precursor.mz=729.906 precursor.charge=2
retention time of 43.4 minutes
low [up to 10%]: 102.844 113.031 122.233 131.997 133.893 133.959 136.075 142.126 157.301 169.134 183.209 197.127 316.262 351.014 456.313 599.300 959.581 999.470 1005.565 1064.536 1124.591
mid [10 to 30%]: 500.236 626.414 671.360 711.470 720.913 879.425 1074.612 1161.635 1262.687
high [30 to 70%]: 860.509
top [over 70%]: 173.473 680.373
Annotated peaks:
y8: 860.509
y9: 959.581
y10: 1074.612
y11: 1161.635
y12: 1262.687
y13++: 680.373
b2: 197.127
b5: 500.236
b6: 599.300
y13-H2O++: 671.360
a2: 169.134
parent-H2O++: 720.913
ID: VPTSDVSVVDLTVK
Assignment confidence: 0.90
Other candidates: nothing close
Modifications: none | Explained intensity: 55% | Cleavages seen: 6 of 13 | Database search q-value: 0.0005 | Precursor neutral mass: 1457.797 Da | Residues the ladder does not order: S7-K14

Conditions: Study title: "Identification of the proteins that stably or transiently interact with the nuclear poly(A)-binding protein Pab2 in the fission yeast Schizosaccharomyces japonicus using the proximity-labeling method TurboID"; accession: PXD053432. The sample derives from Schizosaccharomyces japonicus. Sample details: material: vegetative cells; genotype: parental strain (untagged); treatment: no bait (parental control); extract: streptavidin enrichment of biotinylated proteins. Protease for the digest: trypsin. Recorded with HCD fragmentation (instrument: Orbitrap Fusion).